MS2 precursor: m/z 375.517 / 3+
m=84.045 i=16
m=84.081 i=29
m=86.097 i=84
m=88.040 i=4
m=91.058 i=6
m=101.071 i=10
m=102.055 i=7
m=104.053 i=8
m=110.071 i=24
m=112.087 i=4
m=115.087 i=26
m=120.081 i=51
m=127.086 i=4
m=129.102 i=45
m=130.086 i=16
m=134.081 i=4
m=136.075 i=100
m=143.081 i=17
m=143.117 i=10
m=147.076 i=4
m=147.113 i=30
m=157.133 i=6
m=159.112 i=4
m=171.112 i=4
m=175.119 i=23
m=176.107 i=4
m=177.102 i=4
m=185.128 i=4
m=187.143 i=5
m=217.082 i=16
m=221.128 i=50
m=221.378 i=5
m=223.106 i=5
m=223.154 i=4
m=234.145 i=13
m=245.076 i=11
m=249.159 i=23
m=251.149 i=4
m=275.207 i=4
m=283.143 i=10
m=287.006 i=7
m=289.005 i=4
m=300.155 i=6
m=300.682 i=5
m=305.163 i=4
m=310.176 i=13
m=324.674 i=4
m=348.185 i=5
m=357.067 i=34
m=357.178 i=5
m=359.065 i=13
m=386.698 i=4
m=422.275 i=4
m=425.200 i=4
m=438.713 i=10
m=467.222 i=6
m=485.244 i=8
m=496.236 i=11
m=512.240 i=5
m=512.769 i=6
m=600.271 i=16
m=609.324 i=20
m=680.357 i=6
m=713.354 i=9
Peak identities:
  136.075 imm Y
  86.097 imm L/I
  120.081 imm F
  221.128 a2
  129.102 y1-H2O
  147.113 y1
  84.081 imm K-NH3
  110.071 imm H
  130.086 y1-NH3
  600.271 y5
  234.145 y2
  438.713 y7++
  713.354 y6
  485.244 y4
  348.185 y3
  357.178 y6++
  512.240 y8++
  88.040 imm D
Possible identities:
1. TFYIDHNSK (99%)
Modifications: none
Formula: C51H73N13O16
Theoretical neutral mass: 1123.5298 Da
Explained intensity: 56%
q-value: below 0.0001
Taxon: Homo sapiens
Neutral mass: 1123.529 Da
Order taken from the database: none

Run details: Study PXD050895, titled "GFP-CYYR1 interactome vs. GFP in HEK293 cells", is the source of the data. Biological source: Homo sapiens. Recorded for this sample: strain: HEK293; material: cell lysate; extract: GFP-Trap affinity pull-down. The proteins had been digested by trypsin. Spectra were acquired by HCD fragmentation; the instrument was Q Exactive HF-X.